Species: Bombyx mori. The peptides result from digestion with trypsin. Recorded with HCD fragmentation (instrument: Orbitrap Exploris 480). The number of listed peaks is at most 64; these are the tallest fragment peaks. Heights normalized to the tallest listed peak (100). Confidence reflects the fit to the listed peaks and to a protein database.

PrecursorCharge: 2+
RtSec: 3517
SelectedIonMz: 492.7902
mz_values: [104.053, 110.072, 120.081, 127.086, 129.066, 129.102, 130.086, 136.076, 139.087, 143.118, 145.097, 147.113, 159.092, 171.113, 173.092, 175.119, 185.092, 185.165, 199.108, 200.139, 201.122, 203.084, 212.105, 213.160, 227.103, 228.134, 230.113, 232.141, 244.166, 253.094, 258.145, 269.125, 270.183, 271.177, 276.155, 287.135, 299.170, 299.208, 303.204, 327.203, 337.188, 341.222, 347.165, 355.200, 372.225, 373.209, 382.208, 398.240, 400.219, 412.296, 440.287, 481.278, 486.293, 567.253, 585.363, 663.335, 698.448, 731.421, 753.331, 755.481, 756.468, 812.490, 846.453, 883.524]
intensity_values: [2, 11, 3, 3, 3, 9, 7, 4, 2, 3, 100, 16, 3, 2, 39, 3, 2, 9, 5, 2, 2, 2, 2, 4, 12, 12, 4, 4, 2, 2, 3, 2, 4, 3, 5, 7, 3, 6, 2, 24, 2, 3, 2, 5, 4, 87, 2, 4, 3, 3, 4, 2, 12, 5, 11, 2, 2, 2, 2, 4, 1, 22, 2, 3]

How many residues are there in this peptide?
The peptide has 10 residues.

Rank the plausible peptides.
1. TAGGIVIPEK [very high]

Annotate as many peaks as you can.
- int(AG), 129.066
- y1-H2O+, 129.102
- y1-NH3+, 130.086
- int(GI-CO), 143.118
- a2+, 145.097
- y1+, 147.113
- int(GI), 171.113
- b2+, 173.092
- int(IV-CO), 185.165
- int(PE-CO), 199.108
- b3-H2O+, 212.105
- int(IV), 213.160
- int(PE), 227.103
- int(GGI), 228.134
- b3+, 230.113
- y2-H2O+, 258.145
- b4-H2O+, 269.125
- int(GIV), 270.183
- y2+, 276.155
- b4+, 287.135
- int(AGGI), 299.170
- int(GGIV), 327.203
- y3-H2O+, 355.200
- a5+, 372.225
- y3+, 373.209
- b5-H2O+, 382.208
- y8-NH3++, 398.240
- b5+, 400.219
- b6-H2O+, 481.278
- y4+, 486.293
- y5+, 585.363
- y6+, 698.448
- y8+, 812.490
- y9+, 883.524

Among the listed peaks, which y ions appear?
y1, y2, y3, y4, y5, y6, y8 and y9.

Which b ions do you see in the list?
b2, b3, b4 and b5.

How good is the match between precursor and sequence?
The deviation from the calculated m/z of 492.7898 is +0.7 ppm.